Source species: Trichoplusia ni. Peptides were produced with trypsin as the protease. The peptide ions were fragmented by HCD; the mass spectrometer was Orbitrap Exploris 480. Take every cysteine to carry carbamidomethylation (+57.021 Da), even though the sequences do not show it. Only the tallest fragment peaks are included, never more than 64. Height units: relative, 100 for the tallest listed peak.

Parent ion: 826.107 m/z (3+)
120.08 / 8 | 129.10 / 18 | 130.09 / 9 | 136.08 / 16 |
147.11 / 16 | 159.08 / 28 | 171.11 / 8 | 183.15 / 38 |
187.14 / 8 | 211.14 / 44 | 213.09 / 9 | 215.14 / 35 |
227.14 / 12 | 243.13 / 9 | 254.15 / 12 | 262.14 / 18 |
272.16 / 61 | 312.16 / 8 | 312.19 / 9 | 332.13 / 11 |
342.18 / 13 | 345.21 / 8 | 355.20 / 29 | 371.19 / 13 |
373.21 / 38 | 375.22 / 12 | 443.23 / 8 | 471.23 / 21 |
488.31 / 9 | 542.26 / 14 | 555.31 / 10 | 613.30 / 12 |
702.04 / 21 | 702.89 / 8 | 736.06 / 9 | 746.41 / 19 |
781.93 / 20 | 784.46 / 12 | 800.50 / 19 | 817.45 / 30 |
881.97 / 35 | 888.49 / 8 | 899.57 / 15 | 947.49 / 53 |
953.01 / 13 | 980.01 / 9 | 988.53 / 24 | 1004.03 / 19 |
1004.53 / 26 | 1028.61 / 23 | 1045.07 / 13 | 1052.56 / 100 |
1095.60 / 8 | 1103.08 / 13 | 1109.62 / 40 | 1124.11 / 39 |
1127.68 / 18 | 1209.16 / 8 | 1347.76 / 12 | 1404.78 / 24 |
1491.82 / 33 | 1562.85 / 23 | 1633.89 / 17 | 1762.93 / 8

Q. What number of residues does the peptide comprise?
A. Residue count: 24.

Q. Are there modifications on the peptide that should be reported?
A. None to report.

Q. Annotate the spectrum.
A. 129.10 -> y1-H2O+; 130.09 -> y1-NH3+; 136.08 -> immonium Y; 147.11 -> y1+; 159.08 -> b2+; 171.11 -> int(GL); 183.15 -> int(PL-CO); 187.14 -> int(LT-CO); 211.14 -> int(PL); 215.14 -> int(LT); 254.15 -> b3-H2O+; 262.14 -> y2+; 272.16 -> b3+; 312.19 -> int(LTP); 332.13 -> int(MEA); 342.18 -> int(PLM); 345.21 -> a4+; 355.20 -> b4-H2O+; 373.21 -> b4+; 375.22 -> y3+; 443.23 -> int(TPLM); 471.23 -> int(PLME); 488.31 -> y4+; 542.26 -> int(PLMEA); 613.30 -> int(PLMEAA); 702.89 -> y13++; 746.41 -> y14++; 781.93 -> y15++; 800.50 -> y7+; 817.45 -> y16++; 881.97 -> y17++; 899.57 -> y8+; 947.49 -> y18++; 1004.03 -> y19++; 1004.53 -> y19++ iso1; 1028.61 -> y9+; 1052.56 -> y20++; 1103.08 -> y21++; 1127.68 -> y10+; 1347.76 -> y12+; 1404.78 -> y13+; 1491.82 -> y14+; 1562.85 -> y15+; 1633.89 -> y16+; 1762.93 -> y17+

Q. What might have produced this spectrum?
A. TGLTPLMEAASGGYVEVGRVLLDK (0.99)